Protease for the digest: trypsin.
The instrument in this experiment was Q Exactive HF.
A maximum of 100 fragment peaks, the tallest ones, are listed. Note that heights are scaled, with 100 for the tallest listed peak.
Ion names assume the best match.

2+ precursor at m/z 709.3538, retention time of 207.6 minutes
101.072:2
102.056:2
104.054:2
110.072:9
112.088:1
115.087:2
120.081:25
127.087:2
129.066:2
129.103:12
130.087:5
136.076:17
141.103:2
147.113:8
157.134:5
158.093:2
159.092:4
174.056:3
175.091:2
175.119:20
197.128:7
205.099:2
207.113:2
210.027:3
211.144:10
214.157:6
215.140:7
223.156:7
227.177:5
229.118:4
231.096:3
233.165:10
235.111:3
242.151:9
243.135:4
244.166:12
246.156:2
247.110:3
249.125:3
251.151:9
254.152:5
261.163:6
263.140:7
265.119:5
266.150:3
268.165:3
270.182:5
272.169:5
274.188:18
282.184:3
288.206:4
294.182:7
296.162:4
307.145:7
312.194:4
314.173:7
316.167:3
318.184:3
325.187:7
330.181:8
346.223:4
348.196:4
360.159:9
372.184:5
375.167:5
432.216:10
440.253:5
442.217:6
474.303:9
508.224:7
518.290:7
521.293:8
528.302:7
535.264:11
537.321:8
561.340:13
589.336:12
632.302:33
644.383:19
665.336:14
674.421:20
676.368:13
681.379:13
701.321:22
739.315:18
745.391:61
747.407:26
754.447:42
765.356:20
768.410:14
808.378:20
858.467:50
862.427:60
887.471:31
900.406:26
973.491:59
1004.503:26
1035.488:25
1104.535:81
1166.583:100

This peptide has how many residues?
Residue count: 13.

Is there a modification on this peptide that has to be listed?
Nope.

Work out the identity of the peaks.
175.12 -> y(1) +R, 274.19 -> y(2) +V, 632.30 -> y(6), 745.39 -> y(7) +L, 858.47 -> y(8) +L, 973.49 -> y(9) +D, 1104.54 -> y(10) +M, 314.17 -> b(3) +EAL, 158.09 -> y(1)-NH3, 372.18 -> y(3)-NH3, 296.16 -> b(3)-H2O, 768.41 -> b(7)-H2O, 102.06 -> a(1), 316.17 -> internal ALM, 360.16 -> internal LMD, 104.05 -> imm(M), 112.09 -> imm(R-NH3)

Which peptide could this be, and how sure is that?
EALMDLLGDADVR
Match confidence: near certain
Could also be: none found

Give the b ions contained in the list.
b3.

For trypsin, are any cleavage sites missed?
No missed sites.